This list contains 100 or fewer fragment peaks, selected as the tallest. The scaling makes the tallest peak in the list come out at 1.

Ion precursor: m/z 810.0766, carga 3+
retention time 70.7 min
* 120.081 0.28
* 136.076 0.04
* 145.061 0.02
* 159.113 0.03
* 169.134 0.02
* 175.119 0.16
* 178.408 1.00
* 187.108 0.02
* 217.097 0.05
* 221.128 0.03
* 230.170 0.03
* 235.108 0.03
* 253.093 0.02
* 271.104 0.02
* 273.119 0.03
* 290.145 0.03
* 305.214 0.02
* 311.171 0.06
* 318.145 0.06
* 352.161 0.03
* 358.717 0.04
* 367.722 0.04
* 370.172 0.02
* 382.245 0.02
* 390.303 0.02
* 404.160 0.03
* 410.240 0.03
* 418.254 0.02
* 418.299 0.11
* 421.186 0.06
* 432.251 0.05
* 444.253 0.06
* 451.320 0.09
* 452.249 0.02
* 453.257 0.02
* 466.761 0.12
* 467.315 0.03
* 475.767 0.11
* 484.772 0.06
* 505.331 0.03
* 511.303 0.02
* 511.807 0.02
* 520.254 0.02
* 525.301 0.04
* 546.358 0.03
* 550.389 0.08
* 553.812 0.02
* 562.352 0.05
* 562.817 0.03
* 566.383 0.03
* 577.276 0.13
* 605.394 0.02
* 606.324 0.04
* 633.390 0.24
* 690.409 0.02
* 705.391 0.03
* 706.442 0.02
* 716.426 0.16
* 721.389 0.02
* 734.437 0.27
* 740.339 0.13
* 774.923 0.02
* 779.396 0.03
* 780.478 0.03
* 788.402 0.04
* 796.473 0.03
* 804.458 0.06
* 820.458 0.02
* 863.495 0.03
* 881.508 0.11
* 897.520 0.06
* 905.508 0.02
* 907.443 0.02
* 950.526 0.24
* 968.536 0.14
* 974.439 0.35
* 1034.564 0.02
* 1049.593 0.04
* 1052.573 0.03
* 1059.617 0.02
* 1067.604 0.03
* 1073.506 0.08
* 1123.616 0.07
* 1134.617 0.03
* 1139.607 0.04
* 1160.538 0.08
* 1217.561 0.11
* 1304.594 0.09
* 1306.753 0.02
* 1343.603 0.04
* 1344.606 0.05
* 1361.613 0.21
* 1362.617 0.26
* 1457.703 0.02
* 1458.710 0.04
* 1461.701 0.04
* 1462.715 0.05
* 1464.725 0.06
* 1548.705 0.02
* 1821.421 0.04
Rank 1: (tmtpro)-ISGATFSVGSGSVYAYGVMDR
ID confidence: 0.99
Mods: a TMTpro tag on the N-terminus; Chemical formula: C101[13C]7H167N25[15N]2O34S; Calculated mass: 2427.2065 Da; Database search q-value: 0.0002; Protein: Proteasome subunit beta type-5 (PSMB5, P28074); Position in protein: 180-200; Residues the ladder does not order: Y14-A15
Annotated peaks:
imm. F: 120.08
imm. Y: 136.08
SG internal: 145.06
SV-CO internal: 159.11
y1: 175.12
SV internal: 187.11
FS-H2O internal: 217.10
FS internal: 235.11
y2-NH3: 273.12
y2: 290.15
whole tag: 305.21
a1: 390.30
y3-NH3: 404.16
b1: 418.30
y3: 421.19
b2: 505.33
y4: 520.25
b3: 562.35
y5: 577.28
a4: 605.39
b4: 633.39
a5: 706.44
b5-H2O: 716.43
b5: 734.44
y6: 740.34
b6-H2O: 863.50
b6: 881.51
b7-H2O: 950.53
b7: 968.54
y8: 974.44
b8-H2O: 1049.59
b8: 1067.60
y9: 1073.51
y10: 1160.54
y11: 1217.56
y12: 1304.59
y13-H2O: 1343.60
y13-H2O isotope: 1344.61
y13: 1361.61
y13 isotope: 1362.62

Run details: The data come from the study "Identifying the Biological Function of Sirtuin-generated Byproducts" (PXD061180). The biological source of the sample is Homo sapiens. Sample details: strain: HCT116; material: cell lysate; extract: soluble fraction after 48-58 °C heat gradient; multiplexed treatments: water control, O-acetyl-ADP-ribose, ADP-ribose, nicotinamide, NAD, AMP (1 mM each). The digestion used trypsin. The instrument in this experiment was Orbitrap Fusion Lumos; ions were fragmented by HCD.